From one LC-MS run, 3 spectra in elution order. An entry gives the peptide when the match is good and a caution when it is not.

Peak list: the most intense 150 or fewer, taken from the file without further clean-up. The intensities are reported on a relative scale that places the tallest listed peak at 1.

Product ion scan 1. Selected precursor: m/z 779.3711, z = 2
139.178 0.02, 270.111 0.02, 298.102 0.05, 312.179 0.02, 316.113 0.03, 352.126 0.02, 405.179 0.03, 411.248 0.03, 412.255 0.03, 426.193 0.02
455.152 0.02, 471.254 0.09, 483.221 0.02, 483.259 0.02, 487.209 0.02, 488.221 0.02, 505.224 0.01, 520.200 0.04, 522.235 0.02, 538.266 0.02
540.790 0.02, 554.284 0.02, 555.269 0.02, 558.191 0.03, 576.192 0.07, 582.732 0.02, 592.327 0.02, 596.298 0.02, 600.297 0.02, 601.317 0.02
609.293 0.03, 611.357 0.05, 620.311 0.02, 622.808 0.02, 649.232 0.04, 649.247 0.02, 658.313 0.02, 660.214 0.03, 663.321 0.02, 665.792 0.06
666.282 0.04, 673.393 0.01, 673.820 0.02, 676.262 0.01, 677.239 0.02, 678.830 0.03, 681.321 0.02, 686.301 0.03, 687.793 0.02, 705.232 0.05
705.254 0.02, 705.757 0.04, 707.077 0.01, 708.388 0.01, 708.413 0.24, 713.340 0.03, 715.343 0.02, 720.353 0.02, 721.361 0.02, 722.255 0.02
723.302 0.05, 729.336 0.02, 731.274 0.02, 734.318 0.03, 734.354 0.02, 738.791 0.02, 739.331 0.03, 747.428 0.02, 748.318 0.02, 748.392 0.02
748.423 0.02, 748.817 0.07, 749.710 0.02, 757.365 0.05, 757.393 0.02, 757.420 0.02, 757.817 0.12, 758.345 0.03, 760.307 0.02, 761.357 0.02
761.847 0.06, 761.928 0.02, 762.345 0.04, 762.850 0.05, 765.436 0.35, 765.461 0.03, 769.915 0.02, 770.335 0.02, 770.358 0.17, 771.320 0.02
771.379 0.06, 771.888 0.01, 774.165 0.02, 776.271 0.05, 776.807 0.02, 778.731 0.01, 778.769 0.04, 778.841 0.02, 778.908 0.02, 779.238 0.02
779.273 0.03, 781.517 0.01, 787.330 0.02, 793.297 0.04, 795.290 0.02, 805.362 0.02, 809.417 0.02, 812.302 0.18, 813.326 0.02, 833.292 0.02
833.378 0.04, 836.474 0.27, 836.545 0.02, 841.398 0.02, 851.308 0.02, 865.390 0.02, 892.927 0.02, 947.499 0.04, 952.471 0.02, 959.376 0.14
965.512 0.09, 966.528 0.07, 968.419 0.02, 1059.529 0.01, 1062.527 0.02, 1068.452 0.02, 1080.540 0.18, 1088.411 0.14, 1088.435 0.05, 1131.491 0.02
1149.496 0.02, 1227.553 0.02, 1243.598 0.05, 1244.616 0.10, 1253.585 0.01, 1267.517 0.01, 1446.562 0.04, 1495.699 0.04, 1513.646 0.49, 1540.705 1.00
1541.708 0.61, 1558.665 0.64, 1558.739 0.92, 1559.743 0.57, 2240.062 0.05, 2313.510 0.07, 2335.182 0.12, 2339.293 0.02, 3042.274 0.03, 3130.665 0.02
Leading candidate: QE(+57.02)YDEAGPSIVHR
Assignment confidence: 0.45
Could also be: (+57.02)-QEYDEAGPSIVHR, 0.30
Ions assigned (first sequence):
- 765.436: y7
- 836.474: y8
- 708.413: y6
- 1080.540: y10
- 770.358: precursor-H2O^2+
- 965.512: y9
- 576.192: b4-NH3
- 705.232: b5-NH3
- 776.271: b6-NH3
- 298.102: b2-NH3
- 1243.598: y11
- 611.357: y5
- 947.499: y9-H2O
- 793.297: b6
- 411.248: y3
- 316.113: int. DEA
- 483.259: y9^2+
- 833.292: b7-NH3
- 722.255: b5
- 1062.527: y10-H2O
- 715.343: y12^2+
- 312.179: y2
- 747.428: y7-H2O

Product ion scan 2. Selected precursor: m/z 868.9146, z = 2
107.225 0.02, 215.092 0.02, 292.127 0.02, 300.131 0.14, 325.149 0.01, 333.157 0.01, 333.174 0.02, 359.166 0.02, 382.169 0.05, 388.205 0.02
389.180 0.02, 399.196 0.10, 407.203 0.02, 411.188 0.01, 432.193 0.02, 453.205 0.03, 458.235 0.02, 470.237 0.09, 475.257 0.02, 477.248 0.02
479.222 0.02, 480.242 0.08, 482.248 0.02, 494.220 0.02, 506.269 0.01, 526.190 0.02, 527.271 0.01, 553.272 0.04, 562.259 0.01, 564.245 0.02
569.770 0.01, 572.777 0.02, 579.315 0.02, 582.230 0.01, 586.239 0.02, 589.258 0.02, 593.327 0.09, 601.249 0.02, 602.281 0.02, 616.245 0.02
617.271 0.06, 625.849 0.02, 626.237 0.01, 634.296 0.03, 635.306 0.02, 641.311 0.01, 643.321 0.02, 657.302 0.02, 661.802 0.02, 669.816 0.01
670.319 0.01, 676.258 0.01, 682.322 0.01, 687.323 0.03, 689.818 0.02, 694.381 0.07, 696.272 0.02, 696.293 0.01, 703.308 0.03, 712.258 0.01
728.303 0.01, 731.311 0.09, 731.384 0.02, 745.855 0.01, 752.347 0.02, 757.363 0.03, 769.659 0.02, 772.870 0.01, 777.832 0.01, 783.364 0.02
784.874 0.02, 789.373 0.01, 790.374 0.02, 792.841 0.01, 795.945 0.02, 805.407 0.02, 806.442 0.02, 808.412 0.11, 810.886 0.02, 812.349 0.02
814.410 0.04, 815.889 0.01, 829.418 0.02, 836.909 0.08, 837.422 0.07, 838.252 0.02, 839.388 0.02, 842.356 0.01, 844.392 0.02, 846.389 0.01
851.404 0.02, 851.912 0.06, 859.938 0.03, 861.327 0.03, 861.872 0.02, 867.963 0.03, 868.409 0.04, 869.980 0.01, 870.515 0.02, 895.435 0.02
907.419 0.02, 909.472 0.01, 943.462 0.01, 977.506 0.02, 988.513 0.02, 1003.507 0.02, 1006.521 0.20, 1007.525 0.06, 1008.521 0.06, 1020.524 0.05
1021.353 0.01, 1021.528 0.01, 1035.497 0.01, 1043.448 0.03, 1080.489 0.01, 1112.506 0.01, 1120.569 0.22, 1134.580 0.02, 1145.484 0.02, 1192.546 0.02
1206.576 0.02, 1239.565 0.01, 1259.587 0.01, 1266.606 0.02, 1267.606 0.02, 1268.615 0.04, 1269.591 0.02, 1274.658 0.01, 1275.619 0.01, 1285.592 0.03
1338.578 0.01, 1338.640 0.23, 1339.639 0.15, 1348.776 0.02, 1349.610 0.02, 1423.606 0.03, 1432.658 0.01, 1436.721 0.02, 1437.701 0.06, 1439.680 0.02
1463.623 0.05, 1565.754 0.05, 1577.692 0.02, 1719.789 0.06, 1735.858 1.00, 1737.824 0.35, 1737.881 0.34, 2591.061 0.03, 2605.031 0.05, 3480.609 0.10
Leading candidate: (+57.02)-NQVAM(+15.99)NPTNTIFDAK
Assignment confidence: 0.85
Could also be: none close
PTMs: carbamidomethylation on the N-terminus and oxidation on M5
Chemical formula: C73H117N21O26S
Ions assigned:
- 1338.640: y12
- 1120.569: y10
- 1006.521: y9
- 1339.639: y12 isotope
- 300.131: b2
- 808.412: y7
- 399.196: b3
- 593.327: y5
- 731.311: b6
- 470.237: b4
- 480.242: y4
- 694.381: y6
- 1007.525: y9 isotope
- 1437.701: y13
- 617.271: b5
- 1008.521: y9 2nd isotope
- 1565.754: y14
- 382.169: b3-NH3
- 553.272: b5-CH4SO
- 453.205: b4-NH3
- 634.296: y11^2+
- 1043.448: b9
- 1267.606: y11
- 333.174: y3
- 988.513: y9-H2O
- 432.193: int. VAM(+15.99)N
- 670.319: y12^2+ isotope
- 909.472: y8
- 1239.565: b11-H2O
- 669.816: y12^2+

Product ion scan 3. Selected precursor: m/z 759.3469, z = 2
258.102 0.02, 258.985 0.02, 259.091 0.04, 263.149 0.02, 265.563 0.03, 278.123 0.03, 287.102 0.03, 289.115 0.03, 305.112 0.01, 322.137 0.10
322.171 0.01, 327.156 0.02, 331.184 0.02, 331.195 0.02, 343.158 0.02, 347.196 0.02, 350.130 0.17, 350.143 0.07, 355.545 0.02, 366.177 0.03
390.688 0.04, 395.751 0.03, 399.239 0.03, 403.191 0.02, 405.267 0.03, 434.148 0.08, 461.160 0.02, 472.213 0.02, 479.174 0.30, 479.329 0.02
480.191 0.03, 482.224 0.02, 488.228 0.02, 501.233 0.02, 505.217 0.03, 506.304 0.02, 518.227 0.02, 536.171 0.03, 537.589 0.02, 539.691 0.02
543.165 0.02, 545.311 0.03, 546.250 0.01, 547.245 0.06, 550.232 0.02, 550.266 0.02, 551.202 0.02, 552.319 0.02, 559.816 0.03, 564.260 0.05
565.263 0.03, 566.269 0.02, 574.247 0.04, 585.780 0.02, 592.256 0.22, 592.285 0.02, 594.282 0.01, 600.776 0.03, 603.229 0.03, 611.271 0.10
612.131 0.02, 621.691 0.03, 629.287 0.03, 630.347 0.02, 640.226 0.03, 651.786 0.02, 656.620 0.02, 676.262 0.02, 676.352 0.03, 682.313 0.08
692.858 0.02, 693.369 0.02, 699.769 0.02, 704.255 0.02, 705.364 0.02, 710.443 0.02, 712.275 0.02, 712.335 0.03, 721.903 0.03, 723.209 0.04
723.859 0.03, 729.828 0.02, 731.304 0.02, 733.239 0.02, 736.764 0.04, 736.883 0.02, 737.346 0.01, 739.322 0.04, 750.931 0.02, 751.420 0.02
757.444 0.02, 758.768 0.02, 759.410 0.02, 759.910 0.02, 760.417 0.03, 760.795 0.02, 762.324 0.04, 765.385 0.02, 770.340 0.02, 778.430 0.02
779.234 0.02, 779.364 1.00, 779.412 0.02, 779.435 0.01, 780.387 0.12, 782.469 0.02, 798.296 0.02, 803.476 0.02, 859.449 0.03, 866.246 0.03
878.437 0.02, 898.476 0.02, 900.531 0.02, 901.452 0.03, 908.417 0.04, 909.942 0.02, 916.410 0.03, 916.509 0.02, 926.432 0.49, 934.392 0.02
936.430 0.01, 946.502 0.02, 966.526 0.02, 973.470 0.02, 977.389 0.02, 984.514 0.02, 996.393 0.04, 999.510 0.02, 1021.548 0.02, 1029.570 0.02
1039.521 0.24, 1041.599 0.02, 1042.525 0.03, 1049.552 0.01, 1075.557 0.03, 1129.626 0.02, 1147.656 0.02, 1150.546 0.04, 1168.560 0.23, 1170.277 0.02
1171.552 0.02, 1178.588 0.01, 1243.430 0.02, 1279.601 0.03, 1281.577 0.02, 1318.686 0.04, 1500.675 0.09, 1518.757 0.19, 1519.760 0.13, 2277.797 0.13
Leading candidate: (+57.02)-YEELFPAFSDSR
Assignment confidence: 0.70
Could also be: none close
Ions assigned:
- 779.364: y7
- 926.432: y8
- 479.174: b3
- 1039.521: y9
- 1168.560: y10
- 592.256: b4
- 350.130: b2
- 611.271: y5
- 322.137: a2
- 682.313: y6
- 564.260: a4
- 762.324: y7-NH3
- 574.247: b4-H2O
- 908.417: y8-H2O
- 1150.546: y10-H2O
- 739.322: b5
- 259.091: int. EE
- 565.263: a4 isotope
- 1279.601: y11-H2O
- 566.269: a4 2nd isotope
- 461.160: b3-H2O

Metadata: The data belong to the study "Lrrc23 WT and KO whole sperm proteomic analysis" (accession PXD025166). Derived from Mus musculus. The study asks how loss of LRRC23, a protein needed to stabilise the sperm axoneme, changes the sperm proteome. Whole sperm from Lrrc23 wild-type and knockout mice were compared by label-free proteomics, one run per genotype. Proteins were proteolysed with trypsin. Mass spectrometer: timsTOF Pro.